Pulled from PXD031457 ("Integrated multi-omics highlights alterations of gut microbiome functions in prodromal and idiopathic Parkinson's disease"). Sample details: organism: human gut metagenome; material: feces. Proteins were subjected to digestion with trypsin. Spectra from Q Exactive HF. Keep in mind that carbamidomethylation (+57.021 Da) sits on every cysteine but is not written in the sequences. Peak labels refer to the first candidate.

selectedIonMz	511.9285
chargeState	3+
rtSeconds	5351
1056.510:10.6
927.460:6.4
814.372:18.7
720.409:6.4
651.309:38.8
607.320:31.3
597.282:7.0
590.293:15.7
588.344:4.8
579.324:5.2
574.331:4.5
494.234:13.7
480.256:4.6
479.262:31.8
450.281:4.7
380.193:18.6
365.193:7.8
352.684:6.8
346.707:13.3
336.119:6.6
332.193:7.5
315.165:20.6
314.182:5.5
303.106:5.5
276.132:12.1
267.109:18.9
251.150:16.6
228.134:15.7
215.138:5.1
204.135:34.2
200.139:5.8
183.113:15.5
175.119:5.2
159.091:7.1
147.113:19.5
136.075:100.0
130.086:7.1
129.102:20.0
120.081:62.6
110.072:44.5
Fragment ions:
mz,ion
110.072,imm(H)
120.081,imm(F)
129.102,y1-H2O
130.086,y1-NH3
136.075,imm(Y)
147.113,y1
200.139,a2
204.135,y2
228.134,b2
251.150,int. LH
267.109,int. HE
314.182,y3-H2O
315.165,y3-NH3
332.193,y3
336.119,int. YGD
365.193,int. NLH
380.193,int. LHE
479.262,y4
494.234,int. NLHE
579.324,a5
590.293,b5-NH3
597.282,y10++
607.320,b5
651.309,y6
720.409,b6
814.372,y7
927.460,y8
1056.510,y9
Proposed peptide: LNLHEIYGDFQGK
Match probability: 0.99
Competing matches: none in contention
Bond coverage: 10 of 12
Measured neutral mass: 1532.764 Da